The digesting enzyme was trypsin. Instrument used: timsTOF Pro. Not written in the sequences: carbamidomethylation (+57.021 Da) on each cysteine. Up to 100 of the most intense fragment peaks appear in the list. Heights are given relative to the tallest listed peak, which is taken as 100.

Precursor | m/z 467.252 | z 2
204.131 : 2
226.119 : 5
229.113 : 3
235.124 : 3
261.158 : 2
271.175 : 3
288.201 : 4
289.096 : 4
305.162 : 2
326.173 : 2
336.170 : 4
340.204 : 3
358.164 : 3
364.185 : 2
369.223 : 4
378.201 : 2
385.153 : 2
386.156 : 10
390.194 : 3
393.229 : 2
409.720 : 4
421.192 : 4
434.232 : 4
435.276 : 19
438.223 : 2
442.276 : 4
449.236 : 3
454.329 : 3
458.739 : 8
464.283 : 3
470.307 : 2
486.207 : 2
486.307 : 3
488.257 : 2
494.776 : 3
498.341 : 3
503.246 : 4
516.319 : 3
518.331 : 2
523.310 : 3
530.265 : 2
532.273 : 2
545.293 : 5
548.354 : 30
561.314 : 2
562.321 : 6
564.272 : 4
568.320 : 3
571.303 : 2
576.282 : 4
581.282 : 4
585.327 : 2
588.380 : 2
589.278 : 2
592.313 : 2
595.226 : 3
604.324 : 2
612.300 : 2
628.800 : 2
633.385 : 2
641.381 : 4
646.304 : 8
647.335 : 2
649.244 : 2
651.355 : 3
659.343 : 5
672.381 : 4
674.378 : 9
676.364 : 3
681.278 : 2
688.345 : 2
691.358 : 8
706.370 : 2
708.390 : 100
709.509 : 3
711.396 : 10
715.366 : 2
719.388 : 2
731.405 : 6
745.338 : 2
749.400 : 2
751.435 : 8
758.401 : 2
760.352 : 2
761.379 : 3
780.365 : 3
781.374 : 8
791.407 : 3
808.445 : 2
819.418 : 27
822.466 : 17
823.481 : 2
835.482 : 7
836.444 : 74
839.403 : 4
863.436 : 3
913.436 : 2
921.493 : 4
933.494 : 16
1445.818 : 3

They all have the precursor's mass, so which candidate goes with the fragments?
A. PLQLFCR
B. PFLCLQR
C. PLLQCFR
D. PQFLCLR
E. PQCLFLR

The peptide is PQCLFLR (E). Tally of matched b and y ions: 1 for A, 2 for B, 1 for C, 6 for D and 8 for E.

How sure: firm, 98%
Annotated peaks: b2 = 226.12; internal LF = 261.16; y2-NH3 = 271.18; y2 = 288.20; internal QC = 289.10; b3 = 386.16; internal CLF = 421.19; y3 = 435.28; precursor-NH3 2+ = 458.74; y4 = 548.35; b5 = 646.30; y5-NH3 = 691.36; y5 = 708.39; y6-NH3 = 819.42; y6 = 836.44; precursor = 933.49